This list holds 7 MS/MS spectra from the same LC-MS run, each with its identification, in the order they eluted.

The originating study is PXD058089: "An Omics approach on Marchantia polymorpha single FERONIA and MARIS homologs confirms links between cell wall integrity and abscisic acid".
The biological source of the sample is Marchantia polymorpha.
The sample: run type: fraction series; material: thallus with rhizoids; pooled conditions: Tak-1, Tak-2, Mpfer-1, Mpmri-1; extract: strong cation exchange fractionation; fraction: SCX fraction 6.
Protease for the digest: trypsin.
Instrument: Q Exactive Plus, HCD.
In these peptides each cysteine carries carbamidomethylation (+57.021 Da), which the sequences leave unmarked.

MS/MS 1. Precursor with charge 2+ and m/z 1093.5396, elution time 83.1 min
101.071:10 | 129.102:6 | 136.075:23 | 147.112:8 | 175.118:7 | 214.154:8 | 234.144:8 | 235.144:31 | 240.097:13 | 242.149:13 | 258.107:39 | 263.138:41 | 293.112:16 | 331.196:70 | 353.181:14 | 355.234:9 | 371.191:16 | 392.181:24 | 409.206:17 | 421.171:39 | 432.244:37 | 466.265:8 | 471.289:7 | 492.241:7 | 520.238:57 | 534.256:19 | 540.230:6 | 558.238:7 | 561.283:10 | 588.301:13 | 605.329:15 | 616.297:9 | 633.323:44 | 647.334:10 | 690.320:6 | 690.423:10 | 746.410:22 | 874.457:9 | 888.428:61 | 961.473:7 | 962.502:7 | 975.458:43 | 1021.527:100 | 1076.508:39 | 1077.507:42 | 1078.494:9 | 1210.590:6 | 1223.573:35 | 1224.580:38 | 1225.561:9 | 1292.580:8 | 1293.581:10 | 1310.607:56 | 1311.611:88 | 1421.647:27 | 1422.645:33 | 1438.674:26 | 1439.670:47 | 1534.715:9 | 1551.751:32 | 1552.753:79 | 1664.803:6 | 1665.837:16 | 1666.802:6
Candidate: VYEQILQSFTSPTEETPSK picked at isotope +2 [98%]
From protein: N-acyl-aliphatic-L-amino acid amidohydrolase (AXG93_2175s1230, A0A176W631)
Peak labels: 1311.611 (y(12) 13C); 1552.753 (y(14) 13C); 331.196 (y(3)); 888.428 (y(8)); 520.238 (b(4)); 1310.607 (y(12)); 1439.670 (y(13) 13C); 633.323 (b(5)); 975.458 (y(9)); 1077.507 (y(10) 13C); 263.138 (b(2)); 258.107 (int. EQ); 1076.508 (y(10)); 421.171 (int. YEQ); 1224.580 (y(11) 13C); 432.244 (y(4)); 1223.573 (y(11)); 1422.645 (y(13)-NH3 13C); 1551.751 (y(14)); 235.144 (a(2)); 1421.647 (y(13)-NH3); 1438.674 (y(13)); 392.181 (b(3)); 136.075 (Y immonium); 746.410 (b(6)); 534.256 (int. YEQI); 371.191 (int. EQI); 293.112 (int. YE); 605.329 (a(5)); 353.181 (int. EQI-H2O); 240.097 (int. EQ-H2O); 242.149 (int. QI); 101.071 (Q immonium); 561.283 (y(5)); 1293.581 (y(12)-NH3); 355.234 (int. QIL); 1534.715 (y(14)-NH3); 874.457 (b(7)); 616.297 (b(5)-NH3); 234.144 (y(2)); 214.154 (int. QI-CO); 147.112 (y(1)); 558.238 (int. PTEET); 961.473 (y(17)++); 492.241 (a(4)); 129.102 (y(1)-H2O)

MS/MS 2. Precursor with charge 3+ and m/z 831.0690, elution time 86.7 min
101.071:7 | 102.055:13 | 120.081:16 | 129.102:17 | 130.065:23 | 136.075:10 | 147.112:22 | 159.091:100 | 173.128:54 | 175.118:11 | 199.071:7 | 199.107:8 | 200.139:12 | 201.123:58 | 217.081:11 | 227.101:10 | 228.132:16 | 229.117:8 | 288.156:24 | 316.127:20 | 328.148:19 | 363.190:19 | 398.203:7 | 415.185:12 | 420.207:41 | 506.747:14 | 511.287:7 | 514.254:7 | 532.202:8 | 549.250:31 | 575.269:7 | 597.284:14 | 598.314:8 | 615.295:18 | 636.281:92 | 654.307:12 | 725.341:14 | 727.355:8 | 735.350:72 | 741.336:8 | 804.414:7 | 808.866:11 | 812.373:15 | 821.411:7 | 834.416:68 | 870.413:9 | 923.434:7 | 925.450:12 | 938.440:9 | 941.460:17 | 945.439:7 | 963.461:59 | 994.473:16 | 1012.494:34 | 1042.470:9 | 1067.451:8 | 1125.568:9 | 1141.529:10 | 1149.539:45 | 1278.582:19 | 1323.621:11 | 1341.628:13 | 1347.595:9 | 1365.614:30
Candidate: TVSPETPTGAALSEWEVVSEGSEK picked at isotope +1 [99%]
From protein: Uncharacterized protein (AXG93_4888s1070, A0A176VH96)
Peak labels: 159.091 (W immonium); 636.281 (y(6)); 735.350 (y(7)); 834.416 (y(8)); 963.461 (y(9)); 201.123 (b(2)); 173.128 (a(2)); 1149.539 (y(10)); 420.207 (y(4)); 1012.494 (b(11)); 549.250 (y(5)); 1365.614 (y(12)); 288.156 (b(3)); 147.112 (y(1)); 316.127 (int. EW); 1278.582 (y(11)); 363.190 (y(3)); 328.148 (int. PET); 615.295 (b(6)); 129.102 (y(1)-H2O); 941.460 (b(10)); 994.473 (b(11)-H2O); 597.284 (b(6)-H2O); 102.055 (E immonium); 217.081 (int. SE); 227.101 (int. PE); 938.440 (y(18)++); 870.413 (b(9)); 1347.595 (y(12)-H2O); 1125.568 (b(12)); 199.107 (int. TP); 532.202 (int. SEWE); 229.117 (int. EV); 575.269 (y(10)++); 514.254 (b(5)); 398.203 (int. PTGAA); 945.439 (y(9)-H2O); 199.071 (int. SE-H2O); 923.434 (b(10)-H2O); 511.287 (int. PTGAAL)

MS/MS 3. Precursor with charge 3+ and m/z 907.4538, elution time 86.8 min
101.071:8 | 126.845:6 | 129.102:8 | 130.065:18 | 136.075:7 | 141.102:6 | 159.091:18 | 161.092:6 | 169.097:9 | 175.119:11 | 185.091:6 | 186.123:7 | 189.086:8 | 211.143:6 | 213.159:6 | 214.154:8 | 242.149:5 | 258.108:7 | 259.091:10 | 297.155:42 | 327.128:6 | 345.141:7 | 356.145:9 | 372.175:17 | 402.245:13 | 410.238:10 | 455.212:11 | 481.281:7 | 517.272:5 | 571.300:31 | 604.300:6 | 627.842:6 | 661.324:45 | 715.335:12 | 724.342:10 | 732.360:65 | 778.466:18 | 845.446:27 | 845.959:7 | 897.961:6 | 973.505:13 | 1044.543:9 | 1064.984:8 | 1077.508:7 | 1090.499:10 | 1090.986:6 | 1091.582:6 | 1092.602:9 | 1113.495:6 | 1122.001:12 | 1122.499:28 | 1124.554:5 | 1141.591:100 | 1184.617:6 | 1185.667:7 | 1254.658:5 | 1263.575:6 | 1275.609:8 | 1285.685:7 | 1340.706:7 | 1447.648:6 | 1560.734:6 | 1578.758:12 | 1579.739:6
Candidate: EELLGYKDEWTTLPAQIAGSDVQR picked at isotope +1 [90%]
From protein: MI domain-containing protein (AXG93_960s1220, A0A176VG49)
Peak labels: 1141.591 (y(11)); 732.360 (y(7)); 661.324 (y(6)); 297.155 (int. PAQ); 571.300 (y(11)++); 845.446 (y(8)); 159.091 (W immonium); 372.175 (b(3)); 973.505 (y(9)); 402.245 (y(3)); 715.335 (y(7)-NH3); 1578.758 (b(13)); 175.119 (y(1)); 259.091 (b(2)); 724.342 (b(12)-H2O++); 410.238 (int. LPAQ); 169.097 (int. PA); 1044.543 (y(10)); 101.071 (Q immonium); 214.154 (int. QI-CO); 1077.508 (b(9)); 136.075 (Y immonium); 627.842 (y(12)++); 211.143 (int. LP); 1263.575 (b(10)); 141.102 (int. PA-CO); 604.300 (y(5)); 1124.554 (y(11)-NH3); 517.272 (y(4)); 242.149 (int. QI)

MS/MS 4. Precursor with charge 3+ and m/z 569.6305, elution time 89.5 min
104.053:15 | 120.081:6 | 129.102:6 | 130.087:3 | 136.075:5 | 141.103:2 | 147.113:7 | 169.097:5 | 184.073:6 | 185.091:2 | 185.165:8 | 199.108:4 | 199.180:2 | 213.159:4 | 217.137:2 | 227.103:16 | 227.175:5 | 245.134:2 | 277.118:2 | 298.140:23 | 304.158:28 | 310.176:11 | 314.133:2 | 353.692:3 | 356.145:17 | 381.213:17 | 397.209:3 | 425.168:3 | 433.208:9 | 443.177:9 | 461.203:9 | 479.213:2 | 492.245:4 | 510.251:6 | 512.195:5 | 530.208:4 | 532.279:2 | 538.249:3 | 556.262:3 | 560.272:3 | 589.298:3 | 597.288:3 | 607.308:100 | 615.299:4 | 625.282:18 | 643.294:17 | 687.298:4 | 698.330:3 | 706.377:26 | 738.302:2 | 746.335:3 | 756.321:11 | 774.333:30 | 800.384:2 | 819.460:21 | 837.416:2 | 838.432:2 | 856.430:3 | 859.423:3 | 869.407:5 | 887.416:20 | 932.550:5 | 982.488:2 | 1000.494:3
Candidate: SPEESLMILVPEAYK picked at isotope +1 [99%]
From protein: glutamate synthase (ferredoxin) (AXG93_3217s1470, A0A176VWF3)
Peak labels: 607.308 (y(5)); 774.333 (b(7)); 304.158 (y(5)++); 706.377 (y(6)); 298.140 (int. PEA); 819.460 (y(7)); 887.416 (b(8)); 625.282 (b(6)-H2O); 381.213 (y(3)); 356.145 (int. PEE); 643.294 (b(6)); 227.103 (int. PE); 104.053 (M immonium); 756.321 (b(7)-H2O); 310.176 (y(2)); 443.177 (b(4)); 461.203 (int. ESLM); 185.165 (int. LV-CO); 147.113 (y(1)); 129.102 (y(1)-H2O); 510.251 (y(4)); 932.550 (y(8)); 869.407 (b(8)-H2O); 136.075 (Y immonium); 227.175 (int. IL); 512.195 (b(5)-H2O); 687.298 (int. PEESLM); 615.299 (a(6)); 530.208 (b(5)); 199.108 (int. PE-CO); 492.245 (y(4)-H2O); 213.159 (int. LV); 1000.494 (b(9)); 425.168 (b(4)-H2O); 746.335 (a(7)); 353.692 (y(6)++); 859.423 (a(8)); 589.298 (y(5)-H2O); 556.262 (int. PEESL); 397.209 (int. VPEA); 130.087 (y(1)-NH3); 199.180 (int. IL-CO); 982.488 (b(9)-H2O); 185.091 (b(2)); 314.133 (b(3))

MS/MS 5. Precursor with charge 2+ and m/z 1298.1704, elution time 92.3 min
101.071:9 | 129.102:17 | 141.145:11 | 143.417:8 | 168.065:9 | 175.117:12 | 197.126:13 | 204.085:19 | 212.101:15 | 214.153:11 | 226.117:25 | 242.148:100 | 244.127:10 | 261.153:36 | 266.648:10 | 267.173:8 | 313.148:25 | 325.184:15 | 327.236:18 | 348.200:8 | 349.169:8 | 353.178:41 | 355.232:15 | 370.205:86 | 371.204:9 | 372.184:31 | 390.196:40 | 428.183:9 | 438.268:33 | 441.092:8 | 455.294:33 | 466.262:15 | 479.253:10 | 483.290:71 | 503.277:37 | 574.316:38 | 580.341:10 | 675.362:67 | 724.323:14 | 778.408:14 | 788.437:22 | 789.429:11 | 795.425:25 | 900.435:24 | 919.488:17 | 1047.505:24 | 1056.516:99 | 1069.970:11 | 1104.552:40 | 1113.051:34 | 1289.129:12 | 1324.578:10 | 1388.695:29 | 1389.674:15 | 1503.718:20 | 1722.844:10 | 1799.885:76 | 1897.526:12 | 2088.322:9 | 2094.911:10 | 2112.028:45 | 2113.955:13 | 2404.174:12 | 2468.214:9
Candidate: GAIQLPNTPAQDGNLGQMITAIENK picked at isotope +1 [99%]
From protein: AB hydrolase-1 domain-containing protein (AXG93_2818s1040, A0A176VXD8)
Peak labels: 242.148 (b(3)); 1056.516 (y(20)++); 370.205 (b(4)); 1799.885 (y(17)); 483.290 (b(5)); 675.362 (y(6)); 2112.028 (y(20)); 353.178 (b(4)-NH3); 390.196 (y(3)); 1104.552 (y(10)); 574.316 (y(5)); 503.277 (y(4)); 261.153 (y(2)); 1113.051 (y(21)++); 455.294 (a(5)); 372.184 (y(3)-H2O); 1388.695 (y(13)); 313.148 (int. PNT); 795.425 (b(8)); 900.435 (y(17)++); 1047.505 (y(20)-H2O++); 788.437 (y(7)); 1503.718 (y(14)); 129.102 (y(1)-H2O); 919.488 (y(8)); 355.232 (int. IQL); 325.184 (int. LPN); 212.101 (int. PN); 466.262 (b(5)-NH3); 778.408 (b(8)-NH3); 1289.129 (p-NH3++); 214.153 (a(3)); 580.341 (b(6)); 244.127 (y(2)-NH3); 101.071 (a(2))

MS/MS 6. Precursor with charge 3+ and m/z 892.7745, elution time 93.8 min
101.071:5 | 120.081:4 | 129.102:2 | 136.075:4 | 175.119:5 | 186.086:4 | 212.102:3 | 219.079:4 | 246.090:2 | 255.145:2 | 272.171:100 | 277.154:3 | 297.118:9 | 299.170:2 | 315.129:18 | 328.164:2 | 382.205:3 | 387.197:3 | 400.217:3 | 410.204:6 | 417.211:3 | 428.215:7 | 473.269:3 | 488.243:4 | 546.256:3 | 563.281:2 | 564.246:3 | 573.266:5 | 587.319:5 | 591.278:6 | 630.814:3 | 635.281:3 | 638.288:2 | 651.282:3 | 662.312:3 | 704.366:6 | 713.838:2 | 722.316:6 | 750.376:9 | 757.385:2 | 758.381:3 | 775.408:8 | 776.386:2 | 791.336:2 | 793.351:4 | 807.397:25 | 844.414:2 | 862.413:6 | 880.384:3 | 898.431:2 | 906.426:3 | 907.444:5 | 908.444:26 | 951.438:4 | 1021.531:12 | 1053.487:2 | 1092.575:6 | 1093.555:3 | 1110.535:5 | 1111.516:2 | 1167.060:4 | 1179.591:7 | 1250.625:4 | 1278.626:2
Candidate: EGQIYLASPFTAM[Oxidation]ASALTGYVTDPR picked at isotope +1 [98%]
From protein: Aconitase/3-isopropylmalate dehydratase large subunit alpha/beta/alpha domain-containing protein (AXG93_1783s1150, A0A176VF13)
Peak labels: 272.171 (y(2)); 908.444 (y(8)); 807.397 (y(7)); 315.129 (b(3)); 1021.531 (y(9)); 297.118 (b(3)-H2O); 750.376 (y(6)); 775.408 (b(7)); 1179.591 (y(11)); 428.215 (b(4)); 704.366 (b(6)); 410.204 (b(4)-H2O); 1092.575 (y(10)); 591.278 (b(5)); 573.266 (b(5)-H2O); 907.444 (y(17)++); 587.319 (y(5)); 175.119 (y(1)); 101.071 (Q immonium); 488.243 (y(4)); 1250.625 (y(12)); 136.075 (Y immonium); 219.079 (int. AM[Oxidation]); 120.081 (F immonium); 186.086 (int. GQ); 635.281 (int. PFTAM[Oxidation]A); 400.217 (a(4)); 564.246 (int. PFTAM[Oxidation]); 277.154 (int. IY); 387.197 (y(3)); 758.381 (b(7)-NH3); 417.211 (int. PFTA); 898.431 (y(17)-H2O++); 563.281 (a(5)); 255.145 (y(2)-NH3); 757.385 (b(7)-H2O); 776.386 (y(15)-H2O++); 299.170 (int. GQI); 1278.626 (b(12)); 844.414 (b(8)-H2O)

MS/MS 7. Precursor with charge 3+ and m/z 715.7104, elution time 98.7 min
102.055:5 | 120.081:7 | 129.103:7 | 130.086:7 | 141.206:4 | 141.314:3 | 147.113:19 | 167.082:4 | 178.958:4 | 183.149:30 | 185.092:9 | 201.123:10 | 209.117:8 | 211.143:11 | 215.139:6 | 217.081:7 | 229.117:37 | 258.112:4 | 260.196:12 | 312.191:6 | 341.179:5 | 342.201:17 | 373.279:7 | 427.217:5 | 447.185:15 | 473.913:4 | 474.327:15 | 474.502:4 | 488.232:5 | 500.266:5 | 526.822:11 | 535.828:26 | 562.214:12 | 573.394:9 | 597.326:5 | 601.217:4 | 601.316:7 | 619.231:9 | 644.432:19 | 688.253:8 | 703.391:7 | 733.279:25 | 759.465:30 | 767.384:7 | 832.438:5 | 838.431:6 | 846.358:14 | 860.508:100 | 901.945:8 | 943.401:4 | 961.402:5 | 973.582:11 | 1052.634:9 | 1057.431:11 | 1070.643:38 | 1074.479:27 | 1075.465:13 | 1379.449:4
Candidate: LDLPSFDDGNPLTDAVTLLK picked at isotope +1 [99%]
From protein: Cyclase (Mp_6g02310, A0AAF6BMP5)
Peak labels: 860.508 (y(8)); 1070.643 (y(10)); 229.117 (b(2)); 183.149 (int. LP-CO); 759.465 (y(7)); 1074.479 (b(10)); 535.828 (y(10)++); 147.113 (y(1)); 644.432 (y(6)); 342.201 (b(3)); 447.185 (int. PSFD); 474.327 (y(4)); 260.196 (y(2)); 562.214 (int. PSFDD); 211.143 (int. LP); 973.582 (y(9)); 526.822 (y(10)-H2O++); 201.123 (a(2)); 185.092 (int. PS); 573.394 (y(5)); 1052.634 (y(10)-H2O); 619.231 (int. PSFDDG); 120.081 (F immonium); 130.086 (y(1)-NH3); 129.103 (y(1)-H2O); 373.279 (y(3)); 217.081 (int. TD); 312.191 (int. PLT); 215.139 (int. LT); 597.326 (int. PLTDAV); 427.217 (int. PLTD); 167.082 (int. PS-H2O)